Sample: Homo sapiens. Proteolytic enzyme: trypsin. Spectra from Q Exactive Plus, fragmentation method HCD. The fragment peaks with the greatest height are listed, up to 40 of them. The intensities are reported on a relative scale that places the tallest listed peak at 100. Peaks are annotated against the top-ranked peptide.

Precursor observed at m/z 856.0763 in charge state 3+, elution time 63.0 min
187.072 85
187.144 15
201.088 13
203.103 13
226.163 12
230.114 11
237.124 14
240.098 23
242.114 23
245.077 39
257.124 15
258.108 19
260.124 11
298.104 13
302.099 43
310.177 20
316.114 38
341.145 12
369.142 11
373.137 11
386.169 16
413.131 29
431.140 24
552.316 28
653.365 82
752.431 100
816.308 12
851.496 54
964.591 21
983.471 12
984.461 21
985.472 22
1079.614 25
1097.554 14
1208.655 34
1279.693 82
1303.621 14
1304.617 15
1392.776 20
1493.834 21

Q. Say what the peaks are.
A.
y2 +YK	310.177
y3 +K(gg)	552.316
y4 +T	653.365
y5 +V	752.431
y6 +V	851.496
y7 +L	964.591
y8 +D	1079.614
y9 +E	1208.655
y10 +A	1279.693
y11 +I	1392.776
y12 +T	1493.834
b2 +(ac)-SG	187.072
b3 +E	316.114
b4 +D	431.140
b7 +EQQ	816.308
b3-H2O	298.104
b4-H2O	413.131
internal AE	201.088
internal QT	230.114
internal EQ-H2O	240.098
internal ED	245.077
internal QQ	257.124
internal EQ	258.108
internal GED	302.099
internal DEQ	373.137
internal EQQ	386.169

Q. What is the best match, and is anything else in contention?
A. (ac)-SGEDEQQEQTIAEDLVVTK(gg)YK
ID confidence: 0.99

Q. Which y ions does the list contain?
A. y2, y3, y4, y5, y6, y7, y8, y9, y10, y11 and y12.

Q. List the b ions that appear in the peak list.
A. b2, b3, b4 and b7.

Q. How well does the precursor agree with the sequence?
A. The mass error is -0.4 ppm, as the calculated m/z is 856.0767.

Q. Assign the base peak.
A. m/z 752.431 is labelled y5, which refers to the last 5 residues (VTKYK), charge 1+.